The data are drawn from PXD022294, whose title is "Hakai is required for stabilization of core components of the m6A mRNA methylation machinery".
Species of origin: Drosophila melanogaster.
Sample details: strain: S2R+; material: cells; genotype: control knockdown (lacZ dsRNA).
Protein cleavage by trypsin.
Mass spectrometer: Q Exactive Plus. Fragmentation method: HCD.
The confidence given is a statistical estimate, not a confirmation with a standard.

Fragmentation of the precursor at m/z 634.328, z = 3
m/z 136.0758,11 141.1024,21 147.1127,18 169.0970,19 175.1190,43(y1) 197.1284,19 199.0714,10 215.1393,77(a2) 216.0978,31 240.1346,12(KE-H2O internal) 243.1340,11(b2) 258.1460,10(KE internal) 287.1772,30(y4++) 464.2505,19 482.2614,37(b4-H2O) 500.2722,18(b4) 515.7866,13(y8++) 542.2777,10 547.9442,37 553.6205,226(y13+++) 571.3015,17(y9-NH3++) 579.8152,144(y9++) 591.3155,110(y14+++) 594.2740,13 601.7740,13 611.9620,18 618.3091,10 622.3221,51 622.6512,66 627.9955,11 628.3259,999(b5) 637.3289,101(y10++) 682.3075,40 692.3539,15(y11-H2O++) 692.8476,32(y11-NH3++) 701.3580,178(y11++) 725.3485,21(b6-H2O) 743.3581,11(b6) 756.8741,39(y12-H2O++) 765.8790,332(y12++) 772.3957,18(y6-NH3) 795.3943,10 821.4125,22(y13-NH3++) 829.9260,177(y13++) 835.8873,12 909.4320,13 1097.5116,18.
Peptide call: ELKEQDQQLSELRER
Assignment confidence: secure, 99%
Molecular formula: C78H133N25O30
Calculated monoisotopic mass: 1899.9650 Da
Share of listed intensity explained: 85%
Cleavages seen: 9 of 14
Protein match: Golgin-245 (Golgin245, Q9W1R3)
Measured neutral mass: 1899.962 Da
Order not fixed by the main ion series: Q8-E11, L12-E14